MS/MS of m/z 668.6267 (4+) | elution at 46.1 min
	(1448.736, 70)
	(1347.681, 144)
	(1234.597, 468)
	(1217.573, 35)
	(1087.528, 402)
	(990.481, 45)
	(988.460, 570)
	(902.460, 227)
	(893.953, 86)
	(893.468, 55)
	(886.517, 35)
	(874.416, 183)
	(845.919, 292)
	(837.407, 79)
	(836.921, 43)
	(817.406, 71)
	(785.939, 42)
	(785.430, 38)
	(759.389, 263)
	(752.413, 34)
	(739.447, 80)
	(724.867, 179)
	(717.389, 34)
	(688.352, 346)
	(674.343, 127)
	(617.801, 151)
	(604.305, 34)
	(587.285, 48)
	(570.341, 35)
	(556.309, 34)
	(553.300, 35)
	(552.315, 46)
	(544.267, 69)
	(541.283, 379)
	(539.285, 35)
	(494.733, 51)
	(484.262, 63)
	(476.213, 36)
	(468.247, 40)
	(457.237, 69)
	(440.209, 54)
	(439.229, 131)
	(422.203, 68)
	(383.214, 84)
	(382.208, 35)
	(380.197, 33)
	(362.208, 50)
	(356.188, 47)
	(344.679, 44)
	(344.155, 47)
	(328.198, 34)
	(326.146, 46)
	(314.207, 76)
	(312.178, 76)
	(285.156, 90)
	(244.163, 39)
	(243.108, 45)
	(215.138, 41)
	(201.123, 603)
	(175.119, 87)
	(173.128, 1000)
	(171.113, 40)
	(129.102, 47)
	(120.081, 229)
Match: LGRELGLFCIDESVGQGLILWKPK
Reliability: 90%
Modified residues: none | Calculated monoisotopic mass: 2670.4567 Da | Explained intensity: 10% | Bond coverage: 6 of 23 | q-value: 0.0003 | From protein: Threonine--tRNA ligase (thrS, B2UMJ4) | Position in protein: 207-230 | Protein's organism: Akkermansia muciniphila | Measured neutral mass: 2670.478 Da | Order taken from the database: L1-G2, R3-L7, C9-I10, D11-V14, G15-K22, P23-K24
Ion assignments: 120.081 is imm(F) | 129.102 is y1-H2O | 171.113 is b2 | 244.163 is y2 | 439.229 is b4-NH3 | 552.315 is b5-NH3 | 570.341 is y10^2 | 739.447 is b7 | 785.430 is y14^2 | 785.939 is y14^2 13C | 886.517 is b8 | 893.468 is y16^2
Probably mixed in: SLLGNATLFVNDAFGTAHR/3 at m/z 668.68, with 175.119 is y1 | 201.123 is b2 | 312.178 is y2 | 314.207 is b3 | 383.214 is y3 | 484.262 is y4 | 541.283 is y5 | 556.309 is b6 | 688.352 is y6 | 759.389 is y7 | 874.416 is y8

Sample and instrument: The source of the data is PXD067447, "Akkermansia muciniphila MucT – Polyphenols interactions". The sample material stems from Akkermansia muciniphila ATCC BAA-835. The sample: strain: MucT (ATCC BAA-835); material: cells; medium: basal medium; treatment: vehicle control; time: 21 h. Peptides were produced with trypsin as the protease. Mass spectrometer Orbitrap Exploris 480, fragmentation HCD.